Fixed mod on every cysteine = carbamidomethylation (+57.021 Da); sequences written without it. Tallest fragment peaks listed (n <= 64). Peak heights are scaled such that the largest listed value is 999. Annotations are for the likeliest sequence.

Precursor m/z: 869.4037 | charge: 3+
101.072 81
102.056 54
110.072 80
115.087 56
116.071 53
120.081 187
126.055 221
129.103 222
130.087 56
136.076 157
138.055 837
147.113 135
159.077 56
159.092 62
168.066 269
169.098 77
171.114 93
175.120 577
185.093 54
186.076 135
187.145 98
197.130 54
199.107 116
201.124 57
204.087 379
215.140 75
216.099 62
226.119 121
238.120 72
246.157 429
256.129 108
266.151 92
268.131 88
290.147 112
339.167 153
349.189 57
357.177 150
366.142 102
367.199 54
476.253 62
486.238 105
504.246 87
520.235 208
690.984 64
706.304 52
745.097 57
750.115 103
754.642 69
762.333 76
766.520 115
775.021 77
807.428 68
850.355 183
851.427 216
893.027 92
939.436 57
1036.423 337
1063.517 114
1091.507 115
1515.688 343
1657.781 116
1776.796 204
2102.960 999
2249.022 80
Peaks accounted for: no ion series assigned
Putative peptide: no peptide assigned
Neutral mass: 2605.189 Da

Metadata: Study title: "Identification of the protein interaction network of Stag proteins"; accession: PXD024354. Sample species: Homo sapiens. Conditions of this sample: strain: HCT116 RAD21-mAID-mClover OsTIR1; material: chromatin-bound protein immunoprecipitate. Proteins were digested with trypsin. Instrument | Q Exactive. The peak lists were processed by MaxQuant, which moves fragments of known charge to their 1+ m/z.